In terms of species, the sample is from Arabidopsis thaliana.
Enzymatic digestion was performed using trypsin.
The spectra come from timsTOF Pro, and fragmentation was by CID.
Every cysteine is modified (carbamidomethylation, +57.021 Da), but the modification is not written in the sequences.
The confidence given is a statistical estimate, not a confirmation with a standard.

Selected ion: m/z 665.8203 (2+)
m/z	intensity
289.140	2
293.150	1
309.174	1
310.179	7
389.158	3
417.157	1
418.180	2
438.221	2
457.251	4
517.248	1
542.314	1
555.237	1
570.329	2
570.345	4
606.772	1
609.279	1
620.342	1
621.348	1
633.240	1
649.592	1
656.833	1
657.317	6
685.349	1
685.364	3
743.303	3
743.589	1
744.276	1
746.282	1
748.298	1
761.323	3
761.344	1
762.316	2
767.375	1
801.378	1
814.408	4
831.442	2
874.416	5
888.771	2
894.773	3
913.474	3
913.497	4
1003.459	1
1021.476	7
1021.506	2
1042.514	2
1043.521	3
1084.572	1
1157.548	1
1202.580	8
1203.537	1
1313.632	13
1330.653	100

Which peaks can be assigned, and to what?
- y2, 310.179
- y3, 457.251
- y4, 570.329
- y5, 685.364
- y6, 814.408
- y7, 913.474
- y8, 1042.514
- b2, 289.140
- b3, 418.180
- b4, 517.248
- b6, 761.323
- b7, 874.416
- b8, 1021.476
- y2-NH3, 293.150
- b6-H2O, 743.303
- b8-H2O, 1003.459
- p-H2O 2+, 656.833
- p-NH3 2+, 657.317
- p, 1330.653

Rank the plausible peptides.
KCEVEDLFYK
Probability: 0.99
Other candidates: -